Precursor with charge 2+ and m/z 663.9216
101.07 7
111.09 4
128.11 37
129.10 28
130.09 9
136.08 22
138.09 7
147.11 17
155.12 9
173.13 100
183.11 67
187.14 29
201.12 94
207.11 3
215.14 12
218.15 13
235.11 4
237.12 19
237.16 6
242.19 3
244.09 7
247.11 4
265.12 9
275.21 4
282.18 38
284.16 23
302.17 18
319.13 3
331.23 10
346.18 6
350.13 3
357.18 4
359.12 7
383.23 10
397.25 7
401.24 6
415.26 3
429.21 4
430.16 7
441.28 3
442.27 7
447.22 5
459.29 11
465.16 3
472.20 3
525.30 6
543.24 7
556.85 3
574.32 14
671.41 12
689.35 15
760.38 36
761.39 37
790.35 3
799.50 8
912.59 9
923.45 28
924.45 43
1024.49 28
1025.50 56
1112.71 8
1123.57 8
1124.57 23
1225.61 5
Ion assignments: y1-18 129.10; y1-17 130.09; y1 147.11; a2 187.14; b2 215.14; y2 275.21; b3-18 284.16; b3 302.17; b4-18 397.25; b4 415.26; y10^2 556.85; y6 671.41; y7 799.50; y8 912.59; y10 1112.71
ID: TLSIIKPDALKK
ID confidence: very strong
Formula: C61H111N15O17; Precursor mass error: +0.3 ppm; Matched intensity: 18%; Bond coverage: 7 of 11; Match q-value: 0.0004

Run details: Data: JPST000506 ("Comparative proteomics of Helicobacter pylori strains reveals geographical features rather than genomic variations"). Recorded for this sample: organism: Helicobacter pylori. Enzymatic digestion was performed using trypsin.